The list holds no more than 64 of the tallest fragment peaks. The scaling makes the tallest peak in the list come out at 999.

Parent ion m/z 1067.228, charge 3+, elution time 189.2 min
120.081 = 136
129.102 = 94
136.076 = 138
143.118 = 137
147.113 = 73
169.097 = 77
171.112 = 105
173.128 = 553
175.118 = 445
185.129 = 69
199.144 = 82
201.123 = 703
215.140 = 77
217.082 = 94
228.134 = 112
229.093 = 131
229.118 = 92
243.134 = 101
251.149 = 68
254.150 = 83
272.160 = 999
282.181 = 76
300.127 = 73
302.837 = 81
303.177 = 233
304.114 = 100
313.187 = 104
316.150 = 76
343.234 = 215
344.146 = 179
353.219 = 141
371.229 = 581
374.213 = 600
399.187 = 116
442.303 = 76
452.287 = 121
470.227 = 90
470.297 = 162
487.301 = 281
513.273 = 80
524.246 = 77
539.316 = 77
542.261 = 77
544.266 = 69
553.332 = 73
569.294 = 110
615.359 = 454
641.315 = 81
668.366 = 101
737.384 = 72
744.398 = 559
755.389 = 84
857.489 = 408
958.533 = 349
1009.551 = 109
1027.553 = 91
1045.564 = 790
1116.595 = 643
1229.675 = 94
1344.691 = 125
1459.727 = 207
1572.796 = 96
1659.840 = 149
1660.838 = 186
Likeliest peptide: SLAVVSESLLEANNLSLDDLASTLEQLAQR
Assignment confidence: almost certain, 99%
Could also be: n/a
Elemental formula: C136H231N37O51; Theoretical neutral mass: 3198.6620 Da; Cleavages seen: 19 of 29; From protein: Modulator of DNA gyrase (tldD, B4EX37); Residues: 2-31; Measured neutral mass: 3198.662 Da; Order taken from the database: S1-L2, S6-L15
Fragment annotation:
272.160	b3
1045.564	y9
201.123	b2
1116.595	y10
374.213	y3
371.229	b4
744.398	y6
173.128	a2
615.359	y5
175.118	y1
857.489	y7
958.533	y8
487.301	y4
303.177	y2
343.234	a4
1459.727	y13
1660.838	y15 13C
344.146	int(LDD)
470.297	b5
1659.840	y15
353.219	b4-H2O
143.118	int(AV-CO)
229.093	int(NN)
1344.691	y12
452.287	b5-H2O
228.134	int(NL)
171.112	int(AV)
313.187	int(QLA)
243.134	int(LE)
668.366	b7-H2O
304.114	int(SES)
1572.796	y14
217.082	int(SE)
1229.675	y11
229.118	int(LD)
1027.553	y9-H2O
755.389	b8-H2O
254.150	b3-H2O
199.144	int(VV)
215.140	int(TL)
539.316	b6-H2O
316.150	int(VSE)
442.303	a5
300.127	int(ANN)
185.129	int(LA)

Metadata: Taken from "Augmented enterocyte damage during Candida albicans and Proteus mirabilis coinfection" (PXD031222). The study covers Candida albicans and Proteus mirabilis HI4320. Conditions of this sample: strain: HI4320; medium: KBM cell culture medium; treatment: none (unconditioned medium); time: 5 h. The proteins had been digested by trypsin. The peptides were measured on Q Exactive HF.